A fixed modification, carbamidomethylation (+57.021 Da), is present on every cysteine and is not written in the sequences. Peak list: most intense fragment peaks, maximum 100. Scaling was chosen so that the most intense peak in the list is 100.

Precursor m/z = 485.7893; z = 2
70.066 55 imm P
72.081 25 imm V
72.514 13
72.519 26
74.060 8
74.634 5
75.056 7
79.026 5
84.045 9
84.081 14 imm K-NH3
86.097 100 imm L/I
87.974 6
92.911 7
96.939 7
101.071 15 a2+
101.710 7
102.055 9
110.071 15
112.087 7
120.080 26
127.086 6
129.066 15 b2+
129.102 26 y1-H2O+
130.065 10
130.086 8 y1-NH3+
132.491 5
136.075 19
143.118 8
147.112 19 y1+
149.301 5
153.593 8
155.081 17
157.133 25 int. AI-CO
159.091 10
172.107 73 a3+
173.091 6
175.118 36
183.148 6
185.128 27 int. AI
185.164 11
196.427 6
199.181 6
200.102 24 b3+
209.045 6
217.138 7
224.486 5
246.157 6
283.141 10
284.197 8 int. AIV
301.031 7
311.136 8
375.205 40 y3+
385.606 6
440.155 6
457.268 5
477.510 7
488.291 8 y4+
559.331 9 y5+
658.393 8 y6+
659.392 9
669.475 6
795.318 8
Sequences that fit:
- GAAIVALPMK (confident)
Modified residues: none
Formula: C44H79N11O11S
Theoretical neutral mass: 969.5681 Da
Error: -4.2 ppm
Share of listed intensity explained: 55%
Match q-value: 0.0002
Organism: Nitrospira moscoviensis
Neutral mass: 969.564 Da
Order not shown by the fragments: G1-A2, P8-M9

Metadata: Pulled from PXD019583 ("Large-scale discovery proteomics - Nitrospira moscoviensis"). organism=Nitrospira moscoviensis. Sample conditions: run type: fraction series; strain: M-1; genome: NZ_CP011801.1; material: cells; medium: NOB mineral salts medium with nitrite; setting: membrane bioreactor, steady state; extract: soluble protein fraction, high pH reversed-phase fractionated; fraction: high pH fraction 5. Protein digestion was performed with trypsin. Spectra were acquired on Q Exactive.